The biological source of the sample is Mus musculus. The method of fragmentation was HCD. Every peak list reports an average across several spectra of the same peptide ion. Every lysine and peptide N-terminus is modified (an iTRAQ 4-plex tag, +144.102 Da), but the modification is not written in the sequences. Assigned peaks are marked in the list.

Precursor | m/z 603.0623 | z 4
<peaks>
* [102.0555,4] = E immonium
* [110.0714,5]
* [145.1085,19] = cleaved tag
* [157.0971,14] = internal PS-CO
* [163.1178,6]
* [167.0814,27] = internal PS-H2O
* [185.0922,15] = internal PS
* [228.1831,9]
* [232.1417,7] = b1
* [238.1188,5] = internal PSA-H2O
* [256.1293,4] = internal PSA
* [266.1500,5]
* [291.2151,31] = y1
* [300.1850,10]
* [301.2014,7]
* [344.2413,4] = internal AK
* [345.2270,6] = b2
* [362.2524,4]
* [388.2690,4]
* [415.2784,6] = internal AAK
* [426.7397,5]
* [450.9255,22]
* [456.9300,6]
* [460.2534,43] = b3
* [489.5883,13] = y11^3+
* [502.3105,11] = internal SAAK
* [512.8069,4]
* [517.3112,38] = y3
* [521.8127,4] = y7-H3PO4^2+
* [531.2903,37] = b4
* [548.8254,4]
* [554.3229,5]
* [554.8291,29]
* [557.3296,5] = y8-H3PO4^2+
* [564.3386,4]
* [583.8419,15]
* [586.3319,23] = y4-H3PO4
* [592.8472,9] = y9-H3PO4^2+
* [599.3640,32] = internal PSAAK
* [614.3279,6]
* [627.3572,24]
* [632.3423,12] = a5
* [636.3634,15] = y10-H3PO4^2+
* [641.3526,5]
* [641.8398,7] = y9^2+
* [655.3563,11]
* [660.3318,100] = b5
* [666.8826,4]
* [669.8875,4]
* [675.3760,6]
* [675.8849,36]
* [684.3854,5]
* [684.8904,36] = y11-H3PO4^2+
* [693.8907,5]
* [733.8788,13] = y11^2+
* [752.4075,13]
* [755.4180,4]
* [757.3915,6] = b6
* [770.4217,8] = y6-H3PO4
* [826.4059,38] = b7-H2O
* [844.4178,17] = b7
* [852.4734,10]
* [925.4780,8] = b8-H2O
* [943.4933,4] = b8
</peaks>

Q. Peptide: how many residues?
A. 19 residues in total.

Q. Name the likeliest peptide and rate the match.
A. SLDAEPSVPSAAKPSS[Phospho]PEK
ID confidence: highly likely